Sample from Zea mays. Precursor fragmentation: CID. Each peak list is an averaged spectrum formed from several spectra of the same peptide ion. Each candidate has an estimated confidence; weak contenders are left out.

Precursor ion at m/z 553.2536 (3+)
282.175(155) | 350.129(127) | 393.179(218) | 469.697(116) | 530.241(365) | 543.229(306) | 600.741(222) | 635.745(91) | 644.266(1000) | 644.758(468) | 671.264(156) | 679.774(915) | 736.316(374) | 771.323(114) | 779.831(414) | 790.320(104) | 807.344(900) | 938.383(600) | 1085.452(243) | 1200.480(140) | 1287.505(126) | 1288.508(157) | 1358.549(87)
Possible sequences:
1. VSLASDFMYNHMSR (99%)
Modified residues: none; Stretches of unproven order: Y9-N10, H11-R14
Labelled peaks: y4 at 530.241 | y6 at 807.344 | y7 at 938.383 | y7(2+) at 469.697 | y8 at 1085.452 | y8(2+) at 543.229 | y9 at 1200.480 | y9(2+) at 600.741 | y10 at 1287.505 | y11 at 1358.549 | y11(2+) at 679.774 | y12(2+) at 736.316 | y13(2+) at 779.831 | y6-NH3 at 790.320 | y10-NH3(2+) at 635.745 | y11-NH3(2+) at 671.264 | y13-NH3(2+) at 771.323 | b3-H2O at 282.175 | int. SDF at 350.129 | y10+i at 1288.508